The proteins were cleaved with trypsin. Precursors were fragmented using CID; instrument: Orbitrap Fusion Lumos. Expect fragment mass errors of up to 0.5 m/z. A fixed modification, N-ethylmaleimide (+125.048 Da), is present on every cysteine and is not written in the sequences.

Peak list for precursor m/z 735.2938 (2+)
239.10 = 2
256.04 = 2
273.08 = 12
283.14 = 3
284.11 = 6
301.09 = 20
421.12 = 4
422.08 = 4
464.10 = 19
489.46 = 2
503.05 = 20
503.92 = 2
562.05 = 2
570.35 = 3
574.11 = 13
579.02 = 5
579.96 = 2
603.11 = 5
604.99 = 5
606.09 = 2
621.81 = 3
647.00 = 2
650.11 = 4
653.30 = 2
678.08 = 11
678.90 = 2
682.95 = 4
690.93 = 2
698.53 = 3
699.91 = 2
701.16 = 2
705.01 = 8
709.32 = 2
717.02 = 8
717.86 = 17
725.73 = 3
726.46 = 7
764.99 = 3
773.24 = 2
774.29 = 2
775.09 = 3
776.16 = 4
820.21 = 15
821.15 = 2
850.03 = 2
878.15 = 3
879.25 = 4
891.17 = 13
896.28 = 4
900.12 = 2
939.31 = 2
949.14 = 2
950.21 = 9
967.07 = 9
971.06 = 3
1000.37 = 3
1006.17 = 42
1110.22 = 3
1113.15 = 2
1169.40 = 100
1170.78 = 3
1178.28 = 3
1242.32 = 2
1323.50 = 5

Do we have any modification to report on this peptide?
No modifications to list.

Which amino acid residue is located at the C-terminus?
Lysine (K).

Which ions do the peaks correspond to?
a2+ (273.08), b2-H2O+ (283.14), b2-NH3+ (284.11), b2+ (301.09), b3+ (464.10), y3+ (503.05), y3+ isotope (503.92), b4-NH3+ (562.05), y4+ (574.11), b4+ (579.02), b4+ isotope (579.96), b5+ (650.11), y10++ (678.08), b6+ (764.99), y6+ (820.21), y6+ isotope (821.15), b7-H2O+ (878.15), b7-NH3+ (879.25), y7+ (891.17), b7+ (896.28), b8-NH3+ (950.21), b8+ (967.07), y8+ (1006.17), y9+ (1169.40), b9-NH3+ (1178.28), b10+ (1323.50)

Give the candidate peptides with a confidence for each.
NWYDADMACQK (high)

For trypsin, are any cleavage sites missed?
It has none.

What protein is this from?
Regenerating islet-derived protein 3-gamma (Reg3g, O09049), residues 60 to 70.

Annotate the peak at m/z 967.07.
mz=967.07; ion=b8+; description=the first 8 residues (NWYDADMA), charge 1+